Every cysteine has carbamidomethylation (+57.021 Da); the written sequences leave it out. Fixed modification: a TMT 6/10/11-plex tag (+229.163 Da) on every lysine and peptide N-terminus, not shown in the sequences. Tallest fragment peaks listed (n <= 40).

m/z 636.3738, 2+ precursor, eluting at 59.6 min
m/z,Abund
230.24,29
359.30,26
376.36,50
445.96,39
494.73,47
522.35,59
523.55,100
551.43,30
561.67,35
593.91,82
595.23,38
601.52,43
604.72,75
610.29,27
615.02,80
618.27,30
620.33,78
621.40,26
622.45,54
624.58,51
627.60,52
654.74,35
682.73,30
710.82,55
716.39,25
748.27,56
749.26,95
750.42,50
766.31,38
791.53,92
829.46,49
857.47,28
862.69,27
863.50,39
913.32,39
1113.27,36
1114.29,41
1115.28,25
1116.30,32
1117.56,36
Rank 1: EYIGGFK
Posterior probability: 90%
Lower-ranked matches: -
Mods: only the fixed ones
Formula: C55[13C]8H96N10[15N]2O15
Calculated mass: 1270.7327 Da
Error: +0.3 ppm
Explained intensity: 22%
Bond coverage: 4 of 6
Observed mass: 1270.733 Da
Stretches of unproven order: I3-G5
Peak labels:
376.36 y1
523.55 y2
913.32 y6
359.30 b1
522.35 b2
749.26 b5
627.60 p-H2O++

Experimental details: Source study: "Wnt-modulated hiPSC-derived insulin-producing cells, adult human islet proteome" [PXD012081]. Sample source (organism): Homo sapiens. Experimental condition: run type: fraction series; material: hiPSC-derived pancreatic endocrine cells and adult pancreatic islets (mixed in TMT pool); extract: basic pH reversed-phase peptide fraction. Digest: trypsin. Fragmentation: CID; instrument: Orbitrap Fusion. Expect fragment mass errors of up to 0.5 m/z.